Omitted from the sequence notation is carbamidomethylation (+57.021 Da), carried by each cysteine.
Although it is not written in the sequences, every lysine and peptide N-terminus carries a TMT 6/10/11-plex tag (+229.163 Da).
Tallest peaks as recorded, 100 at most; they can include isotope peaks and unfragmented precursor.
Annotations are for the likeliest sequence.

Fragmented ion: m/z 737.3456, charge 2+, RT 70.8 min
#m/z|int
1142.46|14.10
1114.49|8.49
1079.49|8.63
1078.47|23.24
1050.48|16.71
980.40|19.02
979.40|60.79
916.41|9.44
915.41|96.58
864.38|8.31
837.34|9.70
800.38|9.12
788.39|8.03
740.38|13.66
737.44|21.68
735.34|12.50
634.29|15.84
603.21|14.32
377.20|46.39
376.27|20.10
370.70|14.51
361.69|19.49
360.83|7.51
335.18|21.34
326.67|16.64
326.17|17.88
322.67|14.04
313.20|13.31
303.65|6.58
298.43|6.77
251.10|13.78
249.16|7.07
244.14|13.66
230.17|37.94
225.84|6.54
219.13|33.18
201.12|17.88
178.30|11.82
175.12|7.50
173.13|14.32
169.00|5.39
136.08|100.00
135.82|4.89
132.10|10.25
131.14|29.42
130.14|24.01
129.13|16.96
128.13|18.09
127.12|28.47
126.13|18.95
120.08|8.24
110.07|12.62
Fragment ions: 126.13 is reporter ion, 127.12 is reporter ion, 128.13 is reporter ion, 129.13 is reporter ion, 130.14 is reporter ion, 131.14 is reporter ion, 132.10 is y1, 136.08 is immonium Y, 201.12 is y2-H2O, 219.13 is y2, 230.17 is cleaved tag, 377.20 is b1, 603.21 is internal-PCTED, 634.29 is b3, 735.34 is b4, 800.38 is b5-CH4SO, 864.38 is b5, 915.41 is b6-CH4SO, 916.41 is b6-CH4SO M+1, 979.40 is b6, 980.40 is b6 M+1, 1078.47 is b7-CH4SO, 1142.46 is b7
Suggested sequence: M(+15.99)PCTEDYLSL [very strong]
Modifications: oxidation on M1
Chemical formula: C60[13C]4H101N12[15N]O22S2
Precursor error: +2.5 ppm
Share of listed intensity explained: 65%
From protein: Albumin (ALB, P02769)
Residues: 469-478
Protein's organism: Bos taurus
Neutral mass: 1472.677 Da
Order not shown by the fragments: P2-C3

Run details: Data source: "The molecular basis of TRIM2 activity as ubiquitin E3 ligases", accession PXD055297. The study's record names Homo sapiens and Mus musculus. Experimental condition: method: TMT isobaric labelling, high pH reversed-phase fractionation, nanoLC-MS/MS DDA; fraction: fraction 10. The sample was digested using trypsin. Tandem mass spectra were obtained by HCD.